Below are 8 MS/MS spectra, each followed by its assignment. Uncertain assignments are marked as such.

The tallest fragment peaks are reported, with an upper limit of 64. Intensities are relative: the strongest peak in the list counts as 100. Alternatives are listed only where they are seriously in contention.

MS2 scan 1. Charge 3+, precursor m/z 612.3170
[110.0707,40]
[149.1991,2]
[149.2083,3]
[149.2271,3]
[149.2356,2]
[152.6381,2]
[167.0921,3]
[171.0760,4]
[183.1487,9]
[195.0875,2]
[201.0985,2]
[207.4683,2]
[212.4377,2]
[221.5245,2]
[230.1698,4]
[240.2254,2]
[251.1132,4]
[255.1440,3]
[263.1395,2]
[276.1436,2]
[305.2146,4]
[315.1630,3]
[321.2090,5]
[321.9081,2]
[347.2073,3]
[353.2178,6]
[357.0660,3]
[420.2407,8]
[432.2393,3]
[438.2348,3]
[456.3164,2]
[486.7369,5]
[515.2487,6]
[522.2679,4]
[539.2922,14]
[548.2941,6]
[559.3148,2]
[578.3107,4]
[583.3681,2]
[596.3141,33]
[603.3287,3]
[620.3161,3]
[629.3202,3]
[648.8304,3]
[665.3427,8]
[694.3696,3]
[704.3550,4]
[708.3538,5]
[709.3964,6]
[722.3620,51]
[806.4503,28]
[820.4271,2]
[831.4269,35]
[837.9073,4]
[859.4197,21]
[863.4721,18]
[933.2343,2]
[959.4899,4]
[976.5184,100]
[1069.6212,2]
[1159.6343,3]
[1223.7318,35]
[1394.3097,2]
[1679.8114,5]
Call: (tmtpro)-DGTSGHP(ox)GPIGPP(ox)GPR
P(correct): 70%
Fragment annotation:
[110.0707,40] (immonium H)
[149.1991,2] (unknown)
[149.2083,3] (unknown)
[149.2271,3] (unknown)
[149.2356,2] (unknown)
[152.6381,2] (unknown)
[167.0921,3] (int. GH-CO)
[171.0760,4] (int. P(ox)G)
[183.1487,9] (unknown)
[195.0875,2] (int. GH)
[201.0985,2] (unknown)
[207.4683,2] (unknown)
[212.4377,2] (unknown)
[221.5245,2] (unknown)
[230.1698,4] (unknown)
[240.2254,2] (unknown)
[251.1132,4] (int. HP(ox))
[255.1440,3] (y2-NH3)
[263.1395,2] (unknown)
[276.1436,2] (unknown)
[305.2146,4] (tag ion)
[315.1630,3] (unknown)
[321.2090,5] (unknown)
[321.9081,2] (unknown)
[347.2073,3] (unknown)
[353.2178,6] (unknown)
[357.0660,3] (unknown)
[420.2407,8] (b1)
[432.2393,3] (y9++)
[438.2348,3] (int. P(ox)GPIG)
[456.3164,2] (unknown)
[486.7369,5] (b7++)
[515.2487,6] (b8++)
[522.2679,4] (y5-NH3)
[539.2922,14] (y5)
[548.2941,6] (unknown)
[559.3148,2] (unknown)
[578.3107,4] (b3)
[583.3681,2] (unknown)
[596.3141,33] (y6)
[603.3287,3] (unknown)
[620.3161,3] (b10++)
[629.3202,3] (y13++)
[648.8304,3] (b11++)
[665.3427,8] (b4)
[694.3696,3] (a5)
[704.3550,4] (b5-H2O)
[708.3538,5] (y15++)
[709.3964,6] (y7)
[722.3620,51] (b5)
[806.4503,28] (y8)
[820.4271,2] (unknown)
[831.4269,35] (a6)
[837.9073,4] (unknown)
[859.4197,21] (b6)
[863.4721,18] (y9)
[933.2343,2] (unknown)
[959.4899,4] (y10-NH3)
[976.5184,100] (y10)
[1069.6212,2] (unknown)
[1159.6343,3] (unknown)
[1223.7318,35] (unknown)
[1394.3097,2] (unknown)
[1679.8114,5] (unknown)

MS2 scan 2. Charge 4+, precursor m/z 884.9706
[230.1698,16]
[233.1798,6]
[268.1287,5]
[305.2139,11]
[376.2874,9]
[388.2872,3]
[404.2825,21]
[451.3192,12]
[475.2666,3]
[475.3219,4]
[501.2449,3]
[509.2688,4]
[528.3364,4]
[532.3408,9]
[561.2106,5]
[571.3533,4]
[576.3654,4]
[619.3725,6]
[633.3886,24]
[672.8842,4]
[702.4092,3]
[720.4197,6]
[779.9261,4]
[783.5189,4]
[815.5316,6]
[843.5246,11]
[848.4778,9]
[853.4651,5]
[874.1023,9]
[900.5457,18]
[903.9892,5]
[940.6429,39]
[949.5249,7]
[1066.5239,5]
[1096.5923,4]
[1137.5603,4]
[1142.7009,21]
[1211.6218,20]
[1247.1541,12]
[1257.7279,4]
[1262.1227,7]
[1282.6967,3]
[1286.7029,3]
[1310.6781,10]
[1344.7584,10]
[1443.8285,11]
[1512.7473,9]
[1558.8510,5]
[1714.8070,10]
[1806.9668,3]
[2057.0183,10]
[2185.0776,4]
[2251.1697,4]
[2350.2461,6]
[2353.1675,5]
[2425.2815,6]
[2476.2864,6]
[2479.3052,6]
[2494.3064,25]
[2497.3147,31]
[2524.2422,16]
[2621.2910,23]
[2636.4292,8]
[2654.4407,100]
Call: (tmtpro)-GLTGPIGPP(ox)GPAGANGEK(tmtpro)GEVGPP(ox)GPSGSTGAR
P(correct): 30%
Fragment annotation:
[230.1698,16] (unknown)
[233.1798,6] (unknown)
[268.1287,5] (unknown)
[305.2139,11] (tag ion)
[376.2874,9] (unknown)
[388.2872,3] (unknown)
[404.2825,21] (unknown)
[451.3192,12] (unknown)
[475.2666,3] (unknown)
[475.3219,4] (b2)
[501.2449,3] (unknown)
[509.2688,4] (unknown)
[528.3364,4] (unknown)
[532.3408,9] (unknown)
[561.2106,5] (unknown)
[571.3533,4] (unknown)
[576.3654,4] (b3)
[619.3725,6] (unknown)
[633.3886,24] (b4)
[672.8842,4] (unknown)
[702.4092,3] (unknown)
[720.4197,6] (unknown)
[779.9261,4] (unknown)
[783.5189,4] (unknown)
[815.5316,6] (a6)
[843.5246,11] (b6)
[848.4778,9] (unknown)
[853.4651,5] (unknown)
[874.1023,9] (unknown)
[900.5457,18] (b7)
[903.9892,5] (unknown)
[940.6429,39] (unknown)
[949.5249,7] (unknown)
[1066.5239,5] (unknown)
[1096.5923,4] (unknown)
[1137.5603,4] (y13-H2O)
[1142.7009,21] (unknown)
[1211.6218,20] (unknown)
[1247.1541,12] (unknown)
[1257.7279,4] (unknown)
[1262.1227,7] (y25-NH3++)
[1282.6967,3] (unknown)
[1286.7029,3] (unknown)
[1310.6781,10] (unknown)
[1344.7584,10] (unknown)
[1443.8285,11] (unknown)
[1512.7473,9] (unknown)
[1558.8510,5] (unknown)
[1714.8070,10] (unknown)
[1806.9668,3] (unknown)
[2057.0183,10] (y19-NH3)
[2185.0776,4] (y21-NH3)
[2251.1697,4] (unknown)
[2350.2461,6] (unknown)
[2353.1675,5] (y23-NH3)
[2425.2815,6] (unknown)
[2476.2864,6] (unknown)
[2479.3052,6] (unknown)
[2494.3064,25] (unknown)
[2497.3147,31] (unknown)
[2524.2422,16] (unknown)
[2621.2910,23] (unknown)
[2636.4292,8] (unknown)
[2654.4407,100] (unknown)

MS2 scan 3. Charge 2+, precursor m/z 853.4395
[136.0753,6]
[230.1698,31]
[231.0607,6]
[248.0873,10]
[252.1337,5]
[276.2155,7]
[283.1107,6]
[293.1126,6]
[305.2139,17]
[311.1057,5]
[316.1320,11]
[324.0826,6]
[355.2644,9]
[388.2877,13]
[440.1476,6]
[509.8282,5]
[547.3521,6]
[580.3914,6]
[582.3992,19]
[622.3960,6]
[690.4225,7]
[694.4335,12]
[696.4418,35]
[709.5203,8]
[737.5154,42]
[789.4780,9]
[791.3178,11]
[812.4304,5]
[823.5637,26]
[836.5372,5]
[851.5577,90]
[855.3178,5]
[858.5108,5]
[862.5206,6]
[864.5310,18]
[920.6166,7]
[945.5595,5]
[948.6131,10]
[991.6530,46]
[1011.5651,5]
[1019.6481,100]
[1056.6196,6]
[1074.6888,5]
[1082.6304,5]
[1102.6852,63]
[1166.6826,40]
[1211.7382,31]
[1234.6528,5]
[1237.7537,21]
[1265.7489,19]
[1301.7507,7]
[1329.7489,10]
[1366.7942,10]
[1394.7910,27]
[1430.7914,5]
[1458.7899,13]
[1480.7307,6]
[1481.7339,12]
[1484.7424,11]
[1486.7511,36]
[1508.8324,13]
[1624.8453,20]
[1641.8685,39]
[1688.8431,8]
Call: (tmtpro)-K(tmtpro)NPAM(ox)YEND
P(correct): 99%
Modifications: a TMTpro tag on the N-terminus, a TMTpro tag on K1 and oxidation on M5
Elemental formula: C61[13C]14H118N14[15N]4O24S
Intensity explained: 56%
Specificity: one end was not made by the enzyme
Order not fixed by the main ion series: N8-D9
Fragment annotation:
[136.0753,6] (immonium Y)
[230.1698,31] (unknown)
[231.0607,6] (y2-NH3)
[248.0873,10] (y2)
[252.1337,5] (unknown)
[276.2155,7] (unknown)
[283.1107,6] (unknown)
[293.1126,6] (unknown)
[305.2139,17] (tag ion)
[311.1057,5] (unknown)
[316.1320,11] (int. PAM(ox))
[324.0826,6] (unknown)
[355.2644,9] (unknown)
[388.2877,13] (unknown)
[440.1476,6] (int. M(ox)YE)
[509.8282,5] (unknown)
[547.3521,6] (unknown)
[580.3914,6] (unknown)
[582.3992,19] (unknown)
[622.3960,6] (unknown)
[690.4225,7] (unknown)
[694.4335,12] (unknown)
[696.4418,35] (unknown)
[709.5203,8] (a1)
[737.5154,42] (b1)
[789.4780,9] (unknown)
[791.3178,11] (y7-CH4SO)
[812.4304,5] (unknown)
[823.5637,26] (a2)
[836.5372,5] (unknown)
[851.5577,90] (b2)
[855.3178,5] (y7)
[858.5108,5] (unknown)
[862.5206,6] (unknown)
[864.5310,18] (unknown)
[920.6166,7] (a3)
[945.5595,5] (unknown)
[948.6131,10] (b3)
[991.6530,46] (a4)
[1011.5651,5] (unknown)
[1019.6481,100] (b4)
[1056.6196,6] (unknown)
[1074.6888,5] (unknown)
[1082.6304,5] (unknown)
[1102.6852,63] (b5-CH4SO)
[1166.6826,40] (b5)
[1211.7382,31] (unknown)
[1234.6528,5] (unknown)
[1237.7537,21] (unknown)
[1265.7489,19] (b6-CH4SO)
[1301.7507,7] (a6)
[1329.7489,10] (b6)
[1366.7942,10] (unknown)
[1394.7910,27] (b7-CH4SO)
[1430.7914,5] (a7)
[1458.7899,13] (b7)
[1480.7307,6] (unknown)
[1481.7339,12] (unknown)
[1484.7424,11] (unknown)
[1486.7511,36] (unknown)
[1508.8324,13] (b8-CH4SO)
[1624.8453,20] (unknown)
[1641.8685,39] (unknown)
[1688.8431,8] (unknown)

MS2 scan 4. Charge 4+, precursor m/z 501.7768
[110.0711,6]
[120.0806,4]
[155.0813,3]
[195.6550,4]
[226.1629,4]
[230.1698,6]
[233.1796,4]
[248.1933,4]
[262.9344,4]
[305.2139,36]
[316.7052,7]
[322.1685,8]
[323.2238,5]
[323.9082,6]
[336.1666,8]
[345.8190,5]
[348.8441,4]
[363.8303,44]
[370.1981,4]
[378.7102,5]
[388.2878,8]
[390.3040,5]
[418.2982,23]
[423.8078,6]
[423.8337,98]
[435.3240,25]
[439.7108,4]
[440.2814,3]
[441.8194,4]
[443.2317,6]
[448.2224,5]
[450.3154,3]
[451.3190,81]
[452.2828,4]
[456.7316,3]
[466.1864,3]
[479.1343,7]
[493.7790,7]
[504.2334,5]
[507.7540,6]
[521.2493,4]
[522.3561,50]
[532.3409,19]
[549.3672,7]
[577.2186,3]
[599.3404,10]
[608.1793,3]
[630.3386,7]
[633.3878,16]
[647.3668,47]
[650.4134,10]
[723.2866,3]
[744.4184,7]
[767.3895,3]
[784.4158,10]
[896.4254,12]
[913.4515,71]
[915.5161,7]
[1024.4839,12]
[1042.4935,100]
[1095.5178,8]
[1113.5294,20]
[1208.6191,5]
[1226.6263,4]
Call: (tmtpro)-LNDLEEALQQAK(tmtpro) plus an aluminium ion in place of three protons (+23.958 Da), site not determined
P(correct): 90%
Fragment annotation:
[110.0711,6] (unknown)
[120.0806,4] (unknown)
[155.0813,3] (unknown)
[195.6550,4] (unknown)
[226.1629,4] (y1++)
[230.1698,6] (unknown)
[233.1796,4] (unknown)
[248.1933,4] (unknown)
[262.9344,4] (unknown)
[305.2139,36] (tag ion)
[316.7052,7] (unknown)
[322.1685,8] (unknown)
[323.2238,5] (unknown)
[323.9082,6] (unknown)
[336.1666,8] (unknown)
[345.8190,5] (unknown)
[348.8441,4] (unknown)
[363.8303,44] (unknown)
[370.1981,4] (unknown)
[378.7102,5] (unknown)
[388.2878,8] (unknown)
[390.3040,5] (a1)
[418.2982,23] (b1)
[423.8078,6] (unknown)
[423.8337,98] (unknown)
[435.3240,25] (unknown)
[439.7108,4] (unknown)
[440.2814,3] (unknown)
[441.8194,4] (unknown)
[443.2317,6] (unknown)
[448.2224,5] (unknown)
[450.3154,3] (unknown)
[451.3190,81] (y1)
[452.2828,4] (unknown)
[456.7316,3] (unknown)
[466.1864,3] (unknown)
[479.1343,7] (unknown)
[493.7790,7] (unknown)
[504.2334,5] (unknown)
[507.7540,6] (unknown)
[521.2493,4] (unknown)
[522.3561,50] (y2)
[532.3409,19] (b2)
[549.3672,7] (unknown)
[577.2186,3] (unknown)
[599.3404,10] (unknown)
[608.1793,3] (unknown)
[630.3386,7] (b3-NH3)
[633.3878,16] (y3-NH3)
[647.3668,47] (b3)
[650.4134,10] (y3)
[723.2866,3] (unknown)
[744.4184,7] (unknown)
[767.3895,3] (unknown)
[784.4158,10] (unknown)
[896.4254,12] (b5-NH3)
[913.4515,71] (b5)
[915.5161,7] (unknown)
[1024.4839,12] (b6-H2O)
[1042.4935,100] (b6)
[1095.5178,8] (b7-H2O)
[1113.5294,20] (b7)
[1208.6191,5] (unknown)
[1226.6263,4] (unknown)

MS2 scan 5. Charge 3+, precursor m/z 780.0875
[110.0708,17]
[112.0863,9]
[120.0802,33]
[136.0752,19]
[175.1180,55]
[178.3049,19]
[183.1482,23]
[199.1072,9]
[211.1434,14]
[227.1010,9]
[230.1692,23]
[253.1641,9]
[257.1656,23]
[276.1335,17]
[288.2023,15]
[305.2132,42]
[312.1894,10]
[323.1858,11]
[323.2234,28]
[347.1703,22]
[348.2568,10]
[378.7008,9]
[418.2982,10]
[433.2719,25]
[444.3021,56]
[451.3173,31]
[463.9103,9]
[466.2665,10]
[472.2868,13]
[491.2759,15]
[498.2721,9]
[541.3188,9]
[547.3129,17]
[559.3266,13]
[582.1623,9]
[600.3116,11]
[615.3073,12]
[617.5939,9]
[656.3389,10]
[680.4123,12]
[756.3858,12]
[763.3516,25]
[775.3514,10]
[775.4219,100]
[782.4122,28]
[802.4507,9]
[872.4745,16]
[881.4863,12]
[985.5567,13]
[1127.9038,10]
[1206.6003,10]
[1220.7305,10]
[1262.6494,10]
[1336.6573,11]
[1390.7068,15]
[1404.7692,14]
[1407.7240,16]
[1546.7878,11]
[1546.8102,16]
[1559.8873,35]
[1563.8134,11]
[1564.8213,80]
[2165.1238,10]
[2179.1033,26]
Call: (tmtpro)-QNLDPLFEQYINN(deam)LRR
P(correct): 95%
Modifications: a TMTpro tag on the N-terminus and deamidation on N13
Elemental formula: C98[13C]7H165N27[15N]2O31
Intensity explained: 40%
Order not fixed by the main ion series: L3-D4, F7-N12, L14-R15
Fragment annotation:
[110.0708,17] (unknown)
[112.0863,9] (immonium R-NH3)
[120.0802,33] (immonium F)
[136.0752,19] (immonium Y)
[175.1180,55] (y1)
[178.3049,19] (unknown)
[183.1482,23] (unknown)
[199.1072,9] (unknown)
[211.1434,14] (unknown)
[227.1010,9] (unknown)
[230.1692,23] (unknown)
[253.1641,9] (unknown)
[257.1656,23] (unknown)
[276.1335,17] (unknown)
[288.2023,15] (unknown)
[305.2132,42] (tag ion)
[312.1894,10] (unknown)
[323.1858,11] (unknown)
[323.2234,28] (unknown)
[347.1703,22] (unknown)
[348.2568,10] (unknown)
[378.7008,9] (unknown)
[418.2982,10] (unknown)
[433.2719,25] (b1)
[444.3021,56] (y3)
[451.3173,31] (unknown)
[463.9103,9] (unknown)
[466.2665,10] (unknown)
[472.2868,13] (unknown)
[491.2759,15] (unknown)
[498.2721,9] (unknown)
[541.3188,9] (y4-H2O)
[547.3129,17] (b2)
[559.3266,13] (y4)
[582.1623,9] (unknown)
[600.3116,11] (unknown)
[615.3073,12] (int. PLFEQ)
[617.5939,9] (unknown)
[656.3389,10] (y5-NH3)
[680.4123,12] (unknown)
[756.3858,12] (unknown)
[763.3516,25] (unknown)
[775.3514,10] (unknown)
[775.4219,100] (b4)
[782.4122,28] (y12++)
[802.4507,9] (unknown)
[872.4745,16] (b5)
[881.4863,12] (unknown)
[985.5567,13] (b6)
[1127.9038,10] (unknown)
[1206.6003,10] (unknown)
[1220.7305,10] (unknown)
[1262.6494,10] (unknown)
[1336.6573,11] (y10-NH3)
[1390.7068,15] (unknown)
[1404.7692,14] (unknown)
[1407.7240,16] (unknown)
[1546.7878,11] (y12-NH3)
[1546.8102,16] (unknown)
[1559.8873,35] (unknown)
[1563.8134,11] (y12)
[1564.8213,80] (unknown)
[2165.1238,10] (unknown)
[2179.1033,26] (unknown)

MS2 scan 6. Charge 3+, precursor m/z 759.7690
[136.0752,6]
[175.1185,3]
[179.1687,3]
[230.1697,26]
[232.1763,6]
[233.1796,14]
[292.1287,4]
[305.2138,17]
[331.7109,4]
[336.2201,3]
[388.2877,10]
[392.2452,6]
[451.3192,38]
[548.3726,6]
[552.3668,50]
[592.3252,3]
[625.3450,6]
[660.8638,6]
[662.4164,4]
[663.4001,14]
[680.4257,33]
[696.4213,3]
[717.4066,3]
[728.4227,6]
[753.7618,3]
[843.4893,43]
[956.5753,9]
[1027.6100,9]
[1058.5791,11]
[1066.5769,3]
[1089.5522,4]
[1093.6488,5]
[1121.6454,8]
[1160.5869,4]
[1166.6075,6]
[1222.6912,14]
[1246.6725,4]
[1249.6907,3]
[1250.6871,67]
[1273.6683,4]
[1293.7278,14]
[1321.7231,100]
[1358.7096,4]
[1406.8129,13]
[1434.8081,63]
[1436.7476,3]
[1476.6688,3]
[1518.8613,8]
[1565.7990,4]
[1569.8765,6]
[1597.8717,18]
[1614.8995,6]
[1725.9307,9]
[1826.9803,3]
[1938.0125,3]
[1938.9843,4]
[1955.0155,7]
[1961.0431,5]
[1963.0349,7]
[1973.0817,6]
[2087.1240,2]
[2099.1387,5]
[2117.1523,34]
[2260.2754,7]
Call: (tmtpro)-SK(tmtpro)D(-h2o)EAEALYQTK(tmtpro)
P(correct): 50%
Other contenders: (tmtpro)-SK(tmtpro)DE(-h2o)AEALYQTK(tmtpro) (confidence 30%)
Fragment annotation (first sequence):
[136.0752,6] (immonium Y)
[175.1185,3] (unknown)
[179.1687,3] (unknown)
[230.1697,26] (unknown)
[232.1763,6] (unknown)
[233.1796,14] (unknown)
[292.1287,4] (int. YQ)
[305.2138,17] (tag ion)
[331.7109,4] (y3-H2O++)
[336.2201,3] (unknown)
[388.2877,10] (unknown)
[392.2452,6] (b1)
[451.3192,38] (y1)
[548.3726,6] (unknown)
[552.3668,50] (y2)
[592.3252,3] (unknown)
[625.3450,6] (unknown)
[660.8638,6] (unknown)
[662.4164,4] (y3-H2O)
[663.4001,14] (y3-NH3)
[680.4257,33] (y3)
[696.4213,3] (unknown)
[717.4066,3] (unknown)
[728.4227,6] (unknown)
[753.7618,3] (precursor-H2O+++)
[843.4893,43] (y4)
[956.5753,9] (y5)
[1027.6100,9] (y6)
[1058.5791,11] (unknown)
[1066.5769,3] (unknown)
[1089.5522,4] (unknown)
[1093.6488,5] (a5)
[1121.6454,8] (b5)
[1160.5869,4] (unknown)
[1166.6075,6] (unknown)
[1222.6912,14] (a6)
[1246.6725,4] (unknown)
[1249.6907,3] (unknown)
[1250.6871,67] (b6)
[1273.6683,4] (unknown)
[1293.7278,14] (a7)
[1321.7231,100] (b7)
[1358.7096,4] (unknown)
[1406.8129,13] (a8)
[1434.8081,63] (b8)
[1436.7476,3] (unknown)
[1476.6688,3] (unknown)
[1518.8613,8] (unknown)
[1565.7990,4] (unknown)
[1569.8765,6] (a9)
[1597.8717,18] (b9)
[1614.8995,6] (unknown)
[1725.9307,9] (b10)
[1826.9803,3] (b11)
[1938.0125,3] (unknown)
[1938.9843,4] (unknown)
[1955.0155,7] (unknown)
[1961.0431,5] (unknown)
[1963.0349,7] (unknown)
[1973.0817,6] (unknown)
[2087.1240,2] (unknown)
[2099.1387,5] (unknown)
[2117.1523,34] (unknown)
[2260.2754,7] (unknown)

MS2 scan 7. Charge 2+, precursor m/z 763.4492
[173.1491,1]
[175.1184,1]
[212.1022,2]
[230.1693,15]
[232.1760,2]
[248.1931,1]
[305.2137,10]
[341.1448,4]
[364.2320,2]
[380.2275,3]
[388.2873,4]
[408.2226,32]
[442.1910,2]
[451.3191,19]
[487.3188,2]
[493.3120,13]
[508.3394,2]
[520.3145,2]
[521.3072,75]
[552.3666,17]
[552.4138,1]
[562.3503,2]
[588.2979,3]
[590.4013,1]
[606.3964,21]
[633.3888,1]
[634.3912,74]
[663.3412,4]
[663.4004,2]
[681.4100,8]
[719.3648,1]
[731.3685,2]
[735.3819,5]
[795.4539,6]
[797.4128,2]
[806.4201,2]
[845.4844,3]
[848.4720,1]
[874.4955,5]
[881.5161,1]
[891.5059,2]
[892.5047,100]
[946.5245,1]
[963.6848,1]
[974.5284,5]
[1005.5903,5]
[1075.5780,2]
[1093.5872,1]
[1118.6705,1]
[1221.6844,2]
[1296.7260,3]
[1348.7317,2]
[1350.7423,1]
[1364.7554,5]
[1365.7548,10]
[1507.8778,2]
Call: [+304.2071]-CIIPNETK[+304.2071]
P(correct): 45%
Other contenders: [+304.2071]-CLIPNETK[+304.2071] (confidence 45%)
Fragment annotation (first sequence):
[173.1491,1] (unknown)
[175.1184,1] (unknown)
[212.1022,2] (int. PN)
[230.1693,15] (unknown)
[232.1760,2] (unknown)
[248.1931,1] (unknown)
[305.2137,10] (tag ion)
[341.1448,4] (int. PNE)
[364.2320,2] (unknown)
[380.2275,3] (a1)
[388.2873,4] (unknown)
[408.2226,32] (b1)
[442.1910,2] (int. PNET)
[451.3191,19] (y1)
[487.3188,2] (unknown)
[493.3120,13] (a2)
[508.3394,2] (unknown)
[520.3145,2] (unknown)
[521.3072,75] (b2)
[552.3666,17] (y2)
[552.4138,1] (unknown)
[562.3503,2] (unknown)
[588.2979,3] (unknown)
[590.4013,1] (unknown)
[606.3964,21] (a3)
[633.3888,1] (unknown)
[634.3912,74] (b3)
[663.3412,4] (unknown)
[663.4004,2] (y3-H2O)
[681.4100,8] (y3)
[719.3648,1] (unknown)
[731.3685,2] (unknown)
[735.3819,5] (unknown)
[795.4539,6] (y4)
[797.4128,2] (unknown)
[806.4201,2] (unknown)
[845.4844,3] (b5)
[848.4720,1] (unknown)
[874.4955,5] (y5-H2O)
[881.5161,1] (unknown)
[891.5059,2] (unknown)
[892.5047,100] (y5)
[946.5245,1] (unknown)
[963.6848,1] (unknown)
[974.5284,5] (b6)
[1005.5903,5] (y6)
[1075.5780,2] (b7)
[1093.5872,1] (unknown)
[1118.6705,1] (y7)
[1221.6844,2] (unknown)
[1296.7260,3] (unknown)
[1348.7317,2] (unknown)
[1350.7423,1] (unknown)
[1364.7554,5] (unknown)
[1365.7548,10] (unknown)
[1507.8778,2] (unknown)

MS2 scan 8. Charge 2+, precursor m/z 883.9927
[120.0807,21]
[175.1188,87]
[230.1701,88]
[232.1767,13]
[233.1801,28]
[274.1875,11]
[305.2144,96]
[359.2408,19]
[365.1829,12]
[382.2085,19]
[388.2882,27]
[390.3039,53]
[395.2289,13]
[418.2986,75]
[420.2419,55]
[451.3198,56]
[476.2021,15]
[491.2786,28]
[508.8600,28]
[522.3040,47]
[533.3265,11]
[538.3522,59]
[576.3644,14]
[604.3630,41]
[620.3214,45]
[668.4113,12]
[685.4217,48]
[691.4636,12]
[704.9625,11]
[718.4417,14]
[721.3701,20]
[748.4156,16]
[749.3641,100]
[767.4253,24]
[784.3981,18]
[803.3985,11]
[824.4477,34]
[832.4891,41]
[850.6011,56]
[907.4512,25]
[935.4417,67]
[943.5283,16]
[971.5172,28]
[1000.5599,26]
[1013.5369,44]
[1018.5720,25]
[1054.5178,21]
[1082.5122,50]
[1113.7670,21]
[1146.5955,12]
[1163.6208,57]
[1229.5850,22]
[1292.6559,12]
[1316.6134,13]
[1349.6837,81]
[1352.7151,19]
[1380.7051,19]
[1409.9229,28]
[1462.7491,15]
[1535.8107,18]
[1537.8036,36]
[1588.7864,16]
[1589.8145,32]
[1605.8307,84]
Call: (tmtpro)-LGEYGFQN(-nh3)AILVR
P(correct): 35%
Other contenders: (tmtpro)-LGEYGFQN(-nh3)ALIVR (confidence 20%); (tmtpro)-LGEYGFQ(-nh3)NAILVR (confidence 15%)
Fragment annotation (first sequence):
[120.0807,21] (immonium F)
[175.1188,87] (y1)
[230.1701,88] (unknown)
[232.1767,13] (unknown)
[233.1801,28] (unknown)
[274.1875,11] (y2)
[305.2144,96] (tag ion)
[359.2408,19] (unknown)
[365.1829,12] (unknown)
[382.2085,19] (unknown)
[388.2882,27] (unknown)
[390.3039,53] (a1)
[395.2289,13] (int. N(-nh3)AIL)
[418.2986,75] (b1)
[420.2419,55] (unknown)
[451.3198,56] (unknown)
[476.2021,15] (unknown)
[491.2786,28] (unknown)
[508.8600,28] (unknown)
[522.3040,47] (unknown)
[533.3265,11] (unknown)
[538.3522,59] (unknown)
[576.3644,14] (a3)
[604.3630,41] (b3)
[620.3214,45] (unknown)
[668.4113,12] (y6)
[685.4217,48] (unknown)
[691.4636,12] (unknown)
[704.9625,11] (unknown)
[718.4417,14] (unknown)
[721.3701,20] (unknown)
[748.4156,16] (unknown)
[749.3641,100] (unknown)
[767.4253,24] (b4)
[784.3981,18] (unknown)
[803.3985,11] (unknown)
[824.4477,34] (b5)
[832.4891,41] (unknown)
[850.6011,56] (unknown)
[907.4512,25] (unknown)
[935.4417,67] (unknown)
[943.5283,16] (y8)
[971.5172,28] (b6)
[1000.5599,26] (y9)
[1013.5369,44] (unknown)
[1018.5720,25] (unknown)
[1054.5178,21] (unknown)
[1082.5122,50] (unknown)
[1113.7670,21] (unknown)
[1146.5955,12] (y10-NH3)
[1163.6208,57] (y10)
[1229.5850,22] (unknown)
[1292.6559,12] (y11)
[1316.6134,13] (unknown)
[1349.6837,81] (y12)
[1352.7151,19] (a10)
[1380.7051,19] (b10)
[1409.9229,28] (unknown)
[1462.7491,15] (unknown)
[1535.8107,18] (unknown)
[1537.8036,36] (unknown)
[1588.7864,16] (unknown)
[1589.8145,32] (unknown)
[1605.8307,84] (unknown)

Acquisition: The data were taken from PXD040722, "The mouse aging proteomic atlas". The material is from Mus musculus. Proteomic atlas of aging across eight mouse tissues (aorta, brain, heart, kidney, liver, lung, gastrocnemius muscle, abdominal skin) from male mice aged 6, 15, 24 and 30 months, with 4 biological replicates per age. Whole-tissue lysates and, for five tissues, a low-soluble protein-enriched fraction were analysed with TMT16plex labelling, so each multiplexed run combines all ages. The enzyme used for digestion was trypsin. The data come from Orbitrap Fusion Lumos.